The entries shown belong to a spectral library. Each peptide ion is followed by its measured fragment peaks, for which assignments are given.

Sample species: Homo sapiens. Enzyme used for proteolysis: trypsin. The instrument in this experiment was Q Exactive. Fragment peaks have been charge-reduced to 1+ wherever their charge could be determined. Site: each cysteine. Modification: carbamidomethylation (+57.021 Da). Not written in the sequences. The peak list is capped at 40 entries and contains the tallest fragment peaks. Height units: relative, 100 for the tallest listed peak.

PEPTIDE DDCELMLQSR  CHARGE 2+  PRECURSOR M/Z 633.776
<peaks>
1038.494,17
955.455,77
884.416,29
876.469,32 "y_7"
747.426,70 "y_6"
724.387,22
503.299,44 "y_4"
391.163,26
391.098,24 "b_3"
390.212,25 "y_3"
361.248,34
331.199,29
311.113,17
300.086,27
290.083,19
260.199,20
247.110,21
244.095,21
230.082,54
219.114,16
216.100,74
215.141,20
212.051,16
199.073,27
187.146,30
187.110,17
185.057,17
181.062,17
175.121,60 "y_1"
171.078,20
159.093,20
158.094,33 "y_1-NH3"
147.114,63
143.119,17
136.077,100
133.044,43 "imm. C(cam)"
130.088,33
129.104,55
129.067,32
120.082,45
</peaks>
Certainty: 99%

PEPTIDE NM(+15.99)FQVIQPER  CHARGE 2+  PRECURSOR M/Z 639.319
<peaks>
1431.795,17
1019.584,90
1017.555,15
1016.565,42 "y_8"
962.564,31
962.548,13
869.490,40 "y_7"
865.506,17
741.432,41 "y_6"
695.399,100
642.363,33 "y_5"
558.339,66
401.217,40 "y_3"
384.190,21 "y_3-NH3"
262.087,40 "b_2"
244.167,26
230.130,16
215.141,15
212.105,13
210.027,22
198.089,26 "b_2-CH4SO"
197.129,14
188.072,42
187.089,15
181.062,51
178.054,52
175.120,88 "y_1"
171.151,24
170.093,26
159.093,31
158.094,18 "y_1-NH3"
153.066,14
147.114,30
144.049,16
136.077,54
132.082,14
130.087,26
130.066,28
129.103,60
120.082,56 "imm. F"
</peaks>
Certainty: 99%

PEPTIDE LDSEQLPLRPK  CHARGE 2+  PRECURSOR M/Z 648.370
<peaks>
1526.804,6
1182.660,11 "y_10"
1067.632,12 "y_9"
980.595,6 "y_8"
851.553,23 "y_7"
834.524,7 "y_7-NH3"
723.492,30 "y_6"
626.334,5
610.408,100 "y_5"
593.384,5 "y_5-NH3"
573.260,6 "b_5"
482.315,14
427.186,5 "b_4-H2O"
367.248,14 "internal PLR"
345.143,9 "internal SEQ"
316.153,7 "b_3"
314.100,6
298.142,6 "b_3-H2O"
258.110,6 "internal EQ"
257.164,5
244.167,10 "y_2"
229.120,16 "b_2"
217.083,11 "internal SE"
216.099,5
215.140,5
210.027,5
201.125,11 "a_2"
199.073,6 "internal SE-H2O"
189.088,9 "internal SE-CO"
185.093,5
183.115,7
178.054,15
175.120,22
171.077,5
147.114,11 "y_1"
136.077,23
133.044,9
130.087,9 "y_1-NH3"
129.103,21 "y_1-H2O"
120.082,22
</peaks>
Certainty: 99%